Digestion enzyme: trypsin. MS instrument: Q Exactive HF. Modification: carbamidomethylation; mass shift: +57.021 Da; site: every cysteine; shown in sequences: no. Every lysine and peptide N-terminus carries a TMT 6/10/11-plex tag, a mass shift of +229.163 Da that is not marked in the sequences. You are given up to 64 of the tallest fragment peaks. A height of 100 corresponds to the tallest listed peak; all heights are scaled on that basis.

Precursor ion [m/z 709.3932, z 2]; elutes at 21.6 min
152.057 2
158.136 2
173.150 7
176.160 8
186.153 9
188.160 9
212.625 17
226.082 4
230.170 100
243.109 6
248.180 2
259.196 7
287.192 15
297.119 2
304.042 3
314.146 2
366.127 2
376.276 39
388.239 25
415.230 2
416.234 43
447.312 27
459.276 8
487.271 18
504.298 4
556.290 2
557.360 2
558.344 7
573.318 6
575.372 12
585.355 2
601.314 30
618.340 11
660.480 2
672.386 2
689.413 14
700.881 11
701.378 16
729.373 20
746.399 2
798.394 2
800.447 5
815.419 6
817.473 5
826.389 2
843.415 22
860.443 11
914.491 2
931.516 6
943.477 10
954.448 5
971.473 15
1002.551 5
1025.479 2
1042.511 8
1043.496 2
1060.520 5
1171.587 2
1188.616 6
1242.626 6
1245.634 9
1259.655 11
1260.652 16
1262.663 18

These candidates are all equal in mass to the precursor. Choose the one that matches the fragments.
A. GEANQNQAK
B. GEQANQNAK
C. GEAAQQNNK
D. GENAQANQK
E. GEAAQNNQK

Selected: A, GEANQNQAK. b and y ions matched: 15 for A, 9 for B, 7 for C, 9 for D and 7 for E.

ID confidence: firm, 99%
Peak labels:
| m/z | ion |
|---|---|
| 230.170 | intact tag |
| 243.109 | internal NQ |
| 259.196 | a1 |
| 287.192 | b1 |
| 314.146 | internal ANQ |
| 376.276 | y1 |
| 388.239 | a2 |
| 416.234 | b2 |
| 447.312 | y2 |
| 459.276 | a3 |
| 487.271 | b3 |
| 557.360 | y3-H2O |
| 558.344 | y3-NH3 |
| 573.318 | a4 |
| 575.372 | y3 |
| 601.314 | b4 |
| 672.386 | y4-NH3 |
| 689.413 | y4 |
| 700.881 | parent-NH3^2 |
| 701.378 | a5 |
| 729.373 | b5 |
| 800.447 | y5-NH3 |
| 815.419 | a6 |
| 817.473 | y5 |
| 826.389 | b6-NH3 |
| 843.415 | b6 |
| 914.491 | y6-NH3 |
| 931.516 | y6 |
| 943.477 | a7 |
| 954.448 | b7-NH3 |
| 971.473 | b7 |
| 1002.551 | y7 |
| 1025.479 | b8-NH3 |
| 1042.511 | b8 |